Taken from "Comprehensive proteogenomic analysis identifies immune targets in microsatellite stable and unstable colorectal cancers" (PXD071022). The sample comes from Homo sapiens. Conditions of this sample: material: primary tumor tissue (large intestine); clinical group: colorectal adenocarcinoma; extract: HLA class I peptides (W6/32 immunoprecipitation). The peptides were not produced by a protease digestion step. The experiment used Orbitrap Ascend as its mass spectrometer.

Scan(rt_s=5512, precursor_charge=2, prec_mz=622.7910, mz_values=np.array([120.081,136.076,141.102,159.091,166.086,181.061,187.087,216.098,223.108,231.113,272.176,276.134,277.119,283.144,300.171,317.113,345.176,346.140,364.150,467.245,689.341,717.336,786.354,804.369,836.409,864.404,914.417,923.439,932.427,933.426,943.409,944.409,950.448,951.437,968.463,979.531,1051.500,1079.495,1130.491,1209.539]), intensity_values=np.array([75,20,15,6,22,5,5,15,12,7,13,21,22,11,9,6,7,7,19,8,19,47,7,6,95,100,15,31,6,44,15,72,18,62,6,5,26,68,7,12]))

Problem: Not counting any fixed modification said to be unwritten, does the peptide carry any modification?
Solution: No, none to report.

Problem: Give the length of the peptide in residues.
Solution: It contains 9 residues.

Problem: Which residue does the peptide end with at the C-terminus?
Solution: Phenylalanine, symbol F.

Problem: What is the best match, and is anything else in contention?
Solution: FYRSYFSQF
Probability correct: 99%

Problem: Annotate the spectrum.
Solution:
F immonium 120.081
Y immonium 136.076
y1 166.086
internal-SQ 216.098
y2-18 276.134
y2-17 277.119
a2 283.144
y3-17 364.150
b3 467.245
a5 689.341
b5 717.336
a6 836.409
b6 864.404
a7 923.439
b7-18 933.426
b7 951.437
a8 1051.500
b8 1079.495